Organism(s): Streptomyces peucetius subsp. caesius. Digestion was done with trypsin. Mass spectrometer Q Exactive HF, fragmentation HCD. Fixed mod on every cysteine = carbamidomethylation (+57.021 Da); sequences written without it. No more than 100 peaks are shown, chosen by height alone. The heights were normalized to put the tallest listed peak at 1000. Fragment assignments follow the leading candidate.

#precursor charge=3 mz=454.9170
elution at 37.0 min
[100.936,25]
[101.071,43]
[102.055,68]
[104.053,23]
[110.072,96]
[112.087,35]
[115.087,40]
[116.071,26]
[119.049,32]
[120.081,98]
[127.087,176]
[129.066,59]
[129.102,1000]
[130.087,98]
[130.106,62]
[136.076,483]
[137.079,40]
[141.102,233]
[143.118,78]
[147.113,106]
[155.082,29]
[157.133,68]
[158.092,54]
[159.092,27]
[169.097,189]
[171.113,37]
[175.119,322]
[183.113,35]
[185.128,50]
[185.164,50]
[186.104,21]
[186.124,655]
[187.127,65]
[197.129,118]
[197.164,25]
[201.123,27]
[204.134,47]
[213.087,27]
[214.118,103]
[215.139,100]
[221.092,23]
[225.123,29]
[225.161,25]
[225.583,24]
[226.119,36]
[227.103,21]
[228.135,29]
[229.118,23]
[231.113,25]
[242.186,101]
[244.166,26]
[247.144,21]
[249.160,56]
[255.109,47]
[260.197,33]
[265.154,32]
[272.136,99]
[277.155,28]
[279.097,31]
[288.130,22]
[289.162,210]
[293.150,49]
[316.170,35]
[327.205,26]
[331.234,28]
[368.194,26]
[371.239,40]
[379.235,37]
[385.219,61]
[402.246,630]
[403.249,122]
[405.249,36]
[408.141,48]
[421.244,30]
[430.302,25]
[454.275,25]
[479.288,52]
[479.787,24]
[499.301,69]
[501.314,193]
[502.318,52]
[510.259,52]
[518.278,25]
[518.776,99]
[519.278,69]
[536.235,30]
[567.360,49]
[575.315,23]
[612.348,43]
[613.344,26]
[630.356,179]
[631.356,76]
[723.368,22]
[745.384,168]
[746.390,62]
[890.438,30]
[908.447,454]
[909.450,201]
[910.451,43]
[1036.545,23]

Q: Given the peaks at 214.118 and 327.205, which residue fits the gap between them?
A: For a gap of 113.087, the match is leucine or isoleucine (L/I), with residue mass 113.084.

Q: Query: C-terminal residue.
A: Arginine, symbol R.

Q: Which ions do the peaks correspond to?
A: 175.12 (y1 +R) | 289.16 (y2 +N) | 402.25 (y3 +L) | 501.31 (y4 +V) | 630.36 (y5 +E) | 745.38 (y6 +D) | 908.45 (y7 +Y) | 1036.55 (y8 +K) | 518.78 (y8^2+) | 575.32 (y9^2+ +L) | 214.12 (b2 +NV) | 327.21 (b3 +L) | 158.09 (y1-17) | 272.14 (y2-17) | 385.22 (y3-17) | 612.35 (y5-18) | 890.44 (y7-18) | 510.26 (y8-17^2+) | 186.12 (a2) | 201.12 (internal EV-28) | 228.14 (internal LN) | 229.12 (internal EV) | 242.19 (internal LK) | 279.10 (internal YD) | 405.25 (internal LKY) | 408.14 (internal YDE) | 536.24 (internal KYDE) | 102.06 (E immonium) | 112.09 (R-17 immonium) | 136.08 (Y immonium) | 137.08 (Y immonium isotope) | 187.13 (a2 isotope) | 403.25 (y3 isotope) | 502.32 (y4 isotope) | 519.28 (y8^2+ isotope) | 631.36 (y5 isotope) | 746.39 (y6 isotope) | 909.45 (y7 isotope) | 910.45 (y7 2nd isotope)

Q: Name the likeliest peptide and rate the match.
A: NVLKYDEVLNR [0.99]

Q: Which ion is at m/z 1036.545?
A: The peak at m/z 1036.545 is the ion y8, which here means the last 8 residues (KYDEVLNR), charge 1+.